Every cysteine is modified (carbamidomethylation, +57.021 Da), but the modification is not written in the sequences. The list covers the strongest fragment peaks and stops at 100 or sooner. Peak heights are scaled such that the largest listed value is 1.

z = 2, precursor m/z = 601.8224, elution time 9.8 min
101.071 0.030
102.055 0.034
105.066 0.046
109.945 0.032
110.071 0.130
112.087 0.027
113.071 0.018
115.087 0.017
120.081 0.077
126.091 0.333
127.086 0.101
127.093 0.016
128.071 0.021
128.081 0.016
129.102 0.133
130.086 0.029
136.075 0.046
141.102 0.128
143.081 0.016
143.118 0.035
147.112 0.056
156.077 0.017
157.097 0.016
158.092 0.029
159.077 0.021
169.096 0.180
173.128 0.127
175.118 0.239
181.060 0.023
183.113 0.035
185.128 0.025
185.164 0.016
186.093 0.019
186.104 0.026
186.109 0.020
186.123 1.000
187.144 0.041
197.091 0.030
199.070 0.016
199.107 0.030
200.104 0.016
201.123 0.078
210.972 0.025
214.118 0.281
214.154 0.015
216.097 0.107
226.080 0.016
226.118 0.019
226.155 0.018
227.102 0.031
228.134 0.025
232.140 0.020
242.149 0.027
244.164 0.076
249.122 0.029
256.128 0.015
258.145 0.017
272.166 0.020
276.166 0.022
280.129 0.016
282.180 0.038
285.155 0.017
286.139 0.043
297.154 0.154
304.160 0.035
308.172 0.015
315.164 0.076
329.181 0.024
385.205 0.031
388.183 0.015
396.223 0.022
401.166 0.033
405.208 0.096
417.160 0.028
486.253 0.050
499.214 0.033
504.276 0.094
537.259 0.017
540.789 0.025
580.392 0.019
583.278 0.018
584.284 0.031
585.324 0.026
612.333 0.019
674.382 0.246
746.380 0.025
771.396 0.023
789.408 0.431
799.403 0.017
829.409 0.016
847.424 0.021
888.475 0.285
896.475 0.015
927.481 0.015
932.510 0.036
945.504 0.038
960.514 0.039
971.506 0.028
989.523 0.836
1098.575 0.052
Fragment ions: 175.12 (y1 +R); 304.16 (y2 +E); 405.21 (y3 +T); 504.28 (y4 +V); 674.38 (y5 +K(ac)); 789.41 (y6 +D); 888.48 (y7 +V); 989.52 (y8 +T); 214.12 (b2 +NV); 315.16 (b3 +T); 158.09 (y1-NH3); 388.18 (y3-NH3); 329.18 (y5-NH3^2); 771.40 (y6-H2O); 971.51 (y8-H2O); 197.09 (b2-NH3); 297.15 (b3-H2O); 396.22 (b4-H2O); 186.12 (a2); 173.13 (internal VT-CO); 183.11 (internal VT-H2O); 201.12 (internal VT); 258.15 (internal DK(ac)-CO); 286.14 (internal DK(ac)); 385.21 (internal VDK(ac)); 486.25 (internal TVDK(ac)); 102.06 (E immonium); 112.09 (R-NH3 immonium); 126.09 (K(ac)-NH3 immonium); 143.12 (K(ac) immonium); 127.09 (K(ac)-NH3 immonium iso1)
Leading candidate: NVTVDK(ac)VTER
Estimated probability: 0.99
Mods: acetylation on K6
Elemental formula: C50H87N15O19
Theoretical neutral mass: 1201.6303 Da
Explained intensity: 66%
Bond coverage: 8 of 9
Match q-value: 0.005
Protein match: Adenylosuccinate synthetase (purA, Q9X8P6)
Position in protein: 109-118
Protein's organism: Streptomyces coelicolor
Observed mass: 1201.630 Da
Termini: one end was not made by the enzyme
Residues the ladder does not order: N1-V2

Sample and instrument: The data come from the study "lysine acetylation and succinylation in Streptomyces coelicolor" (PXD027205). The sample was obtained from Streptomyces coelicolor. Sample details: strain: M145; material: mycelium cells; medium: TSB with 50 mM glucose; time: log phase, 2 days. The sample was digested using trypsin. The measurements used Q Exactive HF-X as the mass spectrometer and HCD for fragmentation.